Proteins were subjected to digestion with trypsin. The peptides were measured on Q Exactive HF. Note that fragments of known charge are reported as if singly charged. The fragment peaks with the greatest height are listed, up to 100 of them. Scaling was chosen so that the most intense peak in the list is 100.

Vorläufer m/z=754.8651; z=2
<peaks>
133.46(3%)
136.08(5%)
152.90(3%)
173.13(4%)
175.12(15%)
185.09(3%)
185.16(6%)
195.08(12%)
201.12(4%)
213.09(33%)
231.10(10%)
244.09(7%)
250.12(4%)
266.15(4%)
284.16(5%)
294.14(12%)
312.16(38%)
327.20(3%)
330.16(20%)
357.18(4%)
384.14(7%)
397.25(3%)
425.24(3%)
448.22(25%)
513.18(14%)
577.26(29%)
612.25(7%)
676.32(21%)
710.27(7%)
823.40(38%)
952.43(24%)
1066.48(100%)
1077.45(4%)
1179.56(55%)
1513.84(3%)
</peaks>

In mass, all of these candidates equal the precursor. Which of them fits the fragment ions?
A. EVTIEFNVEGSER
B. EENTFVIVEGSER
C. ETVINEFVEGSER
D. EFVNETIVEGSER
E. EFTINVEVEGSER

C

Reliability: 99%
What each peak is: 173.13 = internal TV-CO, 175.12 = y1, 201.12 = internal TV, 213.09 = b2-H2O, 231.10 = b2, 244.09 = internal NE, 312.16 = b3-H2O, 327.20 = internal VIN, 330.16 = b3, 357.18 = internal INE, 425.24 = b4-H2O, 448.22 = y4, 577.26 = y5, 676.32 = y6, 823.40 = y7, 952.43 = y8, 1066.48 = y9, 1179.56 = y10